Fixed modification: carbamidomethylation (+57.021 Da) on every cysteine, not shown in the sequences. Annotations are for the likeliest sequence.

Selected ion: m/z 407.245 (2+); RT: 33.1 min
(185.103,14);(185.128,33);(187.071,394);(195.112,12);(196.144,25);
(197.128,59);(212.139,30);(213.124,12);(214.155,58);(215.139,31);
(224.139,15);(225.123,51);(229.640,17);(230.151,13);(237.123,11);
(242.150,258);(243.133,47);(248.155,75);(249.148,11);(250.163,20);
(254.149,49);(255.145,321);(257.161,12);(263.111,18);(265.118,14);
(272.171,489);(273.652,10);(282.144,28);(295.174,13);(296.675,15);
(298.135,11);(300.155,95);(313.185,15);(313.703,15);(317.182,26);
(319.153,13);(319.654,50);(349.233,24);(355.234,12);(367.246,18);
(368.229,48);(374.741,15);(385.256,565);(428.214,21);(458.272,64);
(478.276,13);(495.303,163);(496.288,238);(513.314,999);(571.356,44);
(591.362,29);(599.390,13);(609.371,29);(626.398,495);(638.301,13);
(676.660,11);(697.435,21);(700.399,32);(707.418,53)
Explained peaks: [(215.14, "a2"), (225.12, "b2-18"), (229.64, "y4(2+)"), (243.13, "b2"), (458.27, "y4"), (571.36, "y5"), (700.40, "y6")]
Interpretation: IELPVSR - highly likely
Mods: none
Explained intensity: 5%
Taxon: Chaetomium thermophilum
Precursor neutral mass: 812.475 Da
Residues whose order the peaks leave open: P4-R7
Further peaks fit a co-eluting peptide: DALQIPR/2 at m/z 406.74, with b2 187.07, y2 272.17, b3 300.16, y3 385.26, b4 428.21, y4 513.31, y5 626.40, y6 697.44

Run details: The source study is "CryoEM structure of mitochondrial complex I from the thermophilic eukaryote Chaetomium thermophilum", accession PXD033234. Species of origin: Thermochaetoides thermophila. Experimental condition: material: purified mitochondrial complex I. Cleavage enzyme: trypsin. The mass spectrometer used was Orbitrap Fusion Lumos, with HCD as the fragmentation method.